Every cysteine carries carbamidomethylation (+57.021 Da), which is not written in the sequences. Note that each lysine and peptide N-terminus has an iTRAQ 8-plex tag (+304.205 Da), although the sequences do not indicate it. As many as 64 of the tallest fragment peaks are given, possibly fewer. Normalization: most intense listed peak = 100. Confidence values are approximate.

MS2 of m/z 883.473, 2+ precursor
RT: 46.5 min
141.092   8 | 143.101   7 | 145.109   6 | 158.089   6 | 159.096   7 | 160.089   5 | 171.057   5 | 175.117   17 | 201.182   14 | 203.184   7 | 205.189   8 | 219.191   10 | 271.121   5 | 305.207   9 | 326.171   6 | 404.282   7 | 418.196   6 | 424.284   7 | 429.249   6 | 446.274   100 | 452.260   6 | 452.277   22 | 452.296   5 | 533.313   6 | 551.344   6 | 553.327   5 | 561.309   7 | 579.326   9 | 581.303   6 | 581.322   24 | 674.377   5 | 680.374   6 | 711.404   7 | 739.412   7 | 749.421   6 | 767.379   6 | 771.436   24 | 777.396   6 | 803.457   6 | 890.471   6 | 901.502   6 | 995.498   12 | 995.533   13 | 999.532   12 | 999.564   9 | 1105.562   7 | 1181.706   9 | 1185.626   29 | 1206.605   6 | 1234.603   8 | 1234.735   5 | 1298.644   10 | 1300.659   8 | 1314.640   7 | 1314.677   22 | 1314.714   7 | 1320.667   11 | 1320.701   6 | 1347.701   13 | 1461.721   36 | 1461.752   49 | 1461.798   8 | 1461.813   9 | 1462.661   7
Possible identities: {"FEWDLPLDGTLR": 0.99}
PTMs: only the fixed ones | Chemical formula: C75[13C]7H124N19[15N]O23 | Bonds covered: 8 of 11 | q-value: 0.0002 | Protein match: Extended synaptotagmin-1 (Esyt1, Q3U7R1) | Position in protein: 1029-1040 | Species: Mus musculus | Order taken from the database: D4-L5, G9-L11
Explained peaks: 446.27 -> y4; 1185.63 -> y10; 581.32 -> b2; 771.44 -> y7; 452.28 -> b1; 1314.68 -> y11; 175.12 -> y1; 999.53 -> y9; 995.50 -> b5; 1320.67 -> b8; 424.28 -> a1; 739.41 -> a3; 561.31 -> y5; 326.17 -> internal DLP; 158.09 -> y1-NH3; 429.25 -> y4-NH3; 553.33 -> a2; 674.38 -> y6

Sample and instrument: Taxon: Mus musculus. The sample: material: cultured fibroblast cells; time: 24 h treatment; medium: DMEM with 10% fetal bovine serum; mixed in run: normal NIH-3T3 and Ras-transformed NIH-3T3 cells treated with vehicle (DMSO), geldanamycin, PU-H71 or pochoxime A. Proteins were subjected to digestion with trypsin. The peptides were measured on TripleTOF 5600.